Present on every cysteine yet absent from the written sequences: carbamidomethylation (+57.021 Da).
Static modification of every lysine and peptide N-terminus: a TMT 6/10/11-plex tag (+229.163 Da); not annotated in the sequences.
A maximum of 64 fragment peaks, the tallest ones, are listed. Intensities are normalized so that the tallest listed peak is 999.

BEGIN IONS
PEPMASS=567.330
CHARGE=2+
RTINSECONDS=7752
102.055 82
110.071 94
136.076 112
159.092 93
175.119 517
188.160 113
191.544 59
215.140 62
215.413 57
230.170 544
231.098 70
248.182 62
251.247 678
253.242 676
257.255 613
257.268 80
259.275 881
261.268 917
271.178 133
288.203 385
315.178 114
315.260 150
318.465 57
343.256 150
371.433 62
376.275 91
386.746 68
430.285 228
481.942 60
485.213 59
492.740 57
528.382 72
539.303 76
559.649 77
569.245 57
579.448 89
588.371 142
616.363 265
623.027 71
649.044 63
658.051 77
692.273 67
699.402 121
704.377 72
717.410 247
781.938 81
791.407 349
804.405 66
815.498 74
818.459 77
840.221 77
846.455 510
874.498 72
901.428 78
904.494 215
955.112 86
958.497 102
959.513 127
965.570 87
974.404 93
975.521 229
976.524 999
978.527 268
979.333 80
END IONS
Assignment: LSWTELR (98%)
Chemical formula: C49[13C]4H85N12[15N]O14
Cleavages seen: 6 of 6
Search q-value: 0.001
Protein match: Sulfhydryl light chain (MGAL_10B033145, A0A8B6BNR2)
Species: Mytilus galloprovincialis
Precursor neutral mass: 1132.645 Da
Fragment assignments: y1+ at 175.119, y2+ at 288.203, y5+ at 704.377, y6+ at 791.407, b1+ at 343.256, b2+ at 430.285, b3+ at 616.363, b4+ at 717.410, b5+ at 846.455, y2-NH3+ at 271.178, b4-H2O+ at 699.402, a1+ at 315.260, a3+ at 588.371, a5+ at 818.459, E immonium at 102.055, W immonium at 159.092, tag ion at 230.170

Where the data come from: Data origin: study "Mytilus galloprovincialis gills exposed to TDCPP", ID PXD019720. The analysed material came from Mytilus galloprovincialis. For digestion, trypsin was used. Spectrometer: LTQ Orbitrap Elite.